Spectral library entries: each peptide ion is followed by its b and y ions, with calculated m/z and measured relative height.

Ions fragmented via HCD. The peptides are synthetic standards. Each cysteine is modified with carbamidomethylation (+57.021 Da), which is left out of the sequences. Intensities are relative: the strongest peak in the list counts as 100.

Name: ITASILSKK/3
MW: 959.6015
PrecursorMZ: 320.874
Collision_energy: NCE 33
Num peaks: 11
147.113 49 y1
215.139 15 b2
275.208 49 y2
338.224 4 y6++
362.240 100 y3
373.208 8 b4
373.742 4 y7++
475.324 95 y4
588.408 20 y5
675.440 64 y6
746.477 10 y7

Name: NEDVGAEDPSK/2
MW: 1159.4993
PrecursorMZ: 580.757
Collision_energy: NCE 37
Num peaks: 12
147.113 10 y1
234.145 11 y2
244.093 39 b2
331.198 100 y3
359.120 31 b3
446.225 15 y4
575.267 9 y5
646.304 10 y6
703.326 55 y7
802.394 14 y8
917.421 19 y9
1046.464 1 y10

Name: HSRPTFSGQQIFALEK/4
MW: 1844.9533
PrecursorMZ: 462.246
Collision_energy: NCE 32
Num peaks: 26
147.113 15 y1
225.098 4 b2
230.642 1 y4++
276.155 24 y2
290.154 1 b5++
304.176 6 y5++
333.498 6 b9+++
363.688 6 b6++
376.184 2 b10+++
381.199 5 b3
389.239 28 y3
407.204 22 b7++
435.714 73 b8++
460.277 43 y4
499.744 91 b9++
563.773 63 b10++
579.300 3 b5
607.345 100 y5
620.315 5 b11++
720.429 19 y6
726.368 6 b6
813.400 3 b7
848.488 4 y7
870.422 10 b8
998.480 13 b9
1126.539 2 b10

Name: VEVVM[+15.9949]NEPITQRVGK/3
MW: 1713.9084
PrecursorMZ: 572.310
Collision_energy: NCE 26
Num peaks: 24
147.113 1 y1
204.134 2 y2
229.118 51 b2
303.203 1 y3
328.187 12 b3
344.709 2 y6++
427.255 2 b4
449.777 10 y8++
459.304 2 y4
514.298 1 y9++
571.320 8 y10++
574.291 1 b5
587.362 2 y5
644.838 34 y11++
688.410 8 y6
694.372 52 y12++
743.906 100 y13++
801.494 2 y7
808.427 32 y14++
817.376 3 b7
898.547 18 y8
1027.589 1 y9
1141.632 3 y10
1288.668 1 y11

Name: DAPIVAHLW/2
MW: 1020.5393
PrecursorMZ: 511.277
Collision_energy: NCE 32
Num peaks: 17
187.071 13 b2
205.097 16 y1
284.124 9 b3
318.181 16 y2
369.719 1 y6++
397.208 3 b4
418.245 100 y7++
453.763 1 y8++
455.240 19 y3
496.277 1 b5
526.277 16 y4
567.314 1 b6
625.346 56 y5
704.373 1 b7
738.430 24 y6
817.457 1 b8
835.482 15 y7

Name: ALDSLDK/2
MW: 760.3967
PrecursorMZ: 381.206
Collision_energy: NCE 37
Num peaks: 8
147.113 46 y1
185.128 16 b2
262.140 100 y2
300.155 1 b3
375.224 21 y3
462.256 30 y4
577.283 39 y5
690.367 6 y6

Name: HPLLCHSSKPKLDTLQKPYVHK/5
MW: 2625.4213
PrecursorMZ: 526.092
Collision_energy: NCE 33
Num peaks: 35
147.113 32 y1
235.119 26 b2
284.172 30 y2
311.163 3 b5++
322.182 37 y5++
348.203 6 b3
379.692 11 b6++
383.240 12 y3
423.208 9 b7++
429.233 6 b11+++
461.287 10 b4
505.270 7 b13+++
522.972 3 y13+++
530.771 7 b9++
538.952 19 b14+++
546.303 15 y4
557.324 10 y9++
576.647 27 b15+++
594.681 5 y15+++
614.838 16 y10++
619.333 27 b16+++
621.318 31 b5
623.691 8 y16+++
643.345 100 b11++
643.356 100 y5
669.378 12 y17+++
671.380 8 y11++
722.721 5 y18+++
760.416 9 y19+++
771.451 10 y6
781.760 5 b20+++
783.954 13 y13++
798.110 9 y20+++
864.467 5 b15++
1012.594 4 y8